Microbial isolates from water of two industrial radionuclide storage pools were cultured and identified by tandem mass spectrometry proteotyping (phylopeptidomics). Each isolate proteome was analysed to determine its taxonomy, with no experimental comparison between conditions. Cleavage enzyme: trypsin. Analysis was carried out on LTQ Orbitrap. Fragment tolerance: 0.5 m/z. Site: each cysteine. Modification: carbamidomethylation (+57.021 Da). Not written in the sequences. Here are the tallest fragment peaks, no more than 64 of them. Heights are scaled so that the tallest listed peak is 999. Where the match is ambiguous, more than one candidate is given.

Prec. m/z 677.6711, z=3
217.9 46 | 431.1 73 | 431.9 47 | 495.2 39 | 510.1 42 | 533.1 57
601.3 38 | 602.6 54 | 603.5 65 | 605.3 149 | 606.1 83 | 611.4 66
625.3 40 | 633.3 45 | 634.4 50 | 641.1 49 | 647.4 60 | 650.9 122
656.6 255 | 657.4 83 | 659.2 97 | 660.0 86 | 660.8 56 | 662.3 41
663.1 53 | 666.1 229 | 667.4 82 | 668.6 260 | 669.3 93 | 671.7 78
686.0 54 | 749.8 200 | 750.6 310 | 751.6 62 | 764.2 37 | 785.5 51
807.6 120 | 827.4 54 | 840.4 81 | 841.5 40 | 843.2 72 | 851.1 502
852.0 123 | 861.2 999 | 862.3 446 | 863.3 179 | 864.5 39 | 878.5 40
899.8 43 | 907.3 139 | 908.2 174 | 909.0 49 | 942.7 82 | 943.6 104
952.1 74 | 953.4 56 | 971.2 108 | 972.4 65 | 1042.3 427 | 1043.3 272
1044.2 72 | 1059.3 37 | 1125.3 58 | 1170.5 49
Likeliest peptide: GCLSDKPAAAAKPMTQQEK
Confidence in the match: high, 99%
Also possible: none found
PTMs: only the fixed ones; Chemical formula: C84H143N25O29S2; Monoisotopic mass: 2029.9925 Da; Share of listed intensity explained: 56%; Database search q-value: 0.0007; Precursor neutral mass: 2029.991 Da; Residues whose order the peaks leave open: G1-C2, P7-A10, M14-T15
Interpreted peaks: y6 at 764.2; y7 at 861.2; y7++ at 431.1; y13++ at 686.0; y14++ at 749.8; y15++ at 807.6; y16++ at 851.1; y17++ at 907.3; y17+++ at 605.3; b2 at 217.9; b5 at 533.1; b10 at 971.2; b11 at 1042.3; b12 at 1170.5; b13++ at 634.4; b15++ at 750.6; b17++ at 878.5; b18++ at 942.7; y7-H2O at 843.2; b10-H2O at 953.4; prec-H2O+++ at 671.7; y7 M+1 at 862.3; b11 M+1 at 1043.3